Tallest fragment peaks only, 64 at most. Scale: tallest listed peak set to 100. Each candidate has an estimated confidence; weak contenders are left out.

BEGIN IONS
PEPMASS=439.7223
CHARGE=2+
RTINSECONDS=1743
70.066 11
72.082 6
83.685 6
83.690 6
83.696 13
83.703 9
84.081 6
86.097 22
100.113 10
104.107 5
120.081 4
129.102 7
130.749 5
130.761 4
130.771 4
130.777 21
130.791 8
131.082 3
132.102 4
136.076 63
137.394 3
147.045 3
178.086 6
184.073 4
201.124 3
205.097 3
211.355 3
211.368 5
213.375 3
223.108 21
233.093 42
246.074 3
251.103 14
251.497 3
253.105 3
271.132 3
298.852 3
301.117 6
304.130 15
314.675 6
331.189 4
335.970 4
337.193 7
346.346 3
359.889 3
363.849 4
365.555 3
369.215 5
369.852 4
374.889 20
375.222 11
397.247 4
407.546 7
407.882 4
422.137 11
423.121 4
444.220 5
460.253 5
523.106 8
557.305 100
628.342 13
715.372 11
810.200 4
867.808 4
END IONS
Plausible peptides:
1. YSAPGRDL (very strong, 99%)
Mods: none | Chemical formula: C38H59N11O13 | Mass error: +0.8 ppm | Intensity explained: 53% | Bonds covered: 5 of 7 | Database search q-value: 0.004 | Observed mass: 877.430 Da
Peak identities: {"Imm-P": 70.066, "Imm-L/I": 86.097, "y1": 132.102, "Imm-Y": 136.076, "a2": 223.108, "b2-18": 233.093, "b2": 251.103, "b3-18": 304.130, "y6^2": 314.675, "y4": 460.253, "y5": 557.305, "y6": 628.342, "y7": 715.372}

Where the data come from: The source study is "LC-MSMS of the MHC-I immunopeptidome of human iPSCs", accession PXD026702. Source organism: Homo sapiens. Experimental condition: strain: hiPSC22; material: cells; treatment: interferon gamma; dose: 40 ng/mL; time: 72 hours; extract: MHC class I immunoprecipitation (W6/32). Digestion protocol: none (no protease). MS/MS acquired on Q Exactive HF.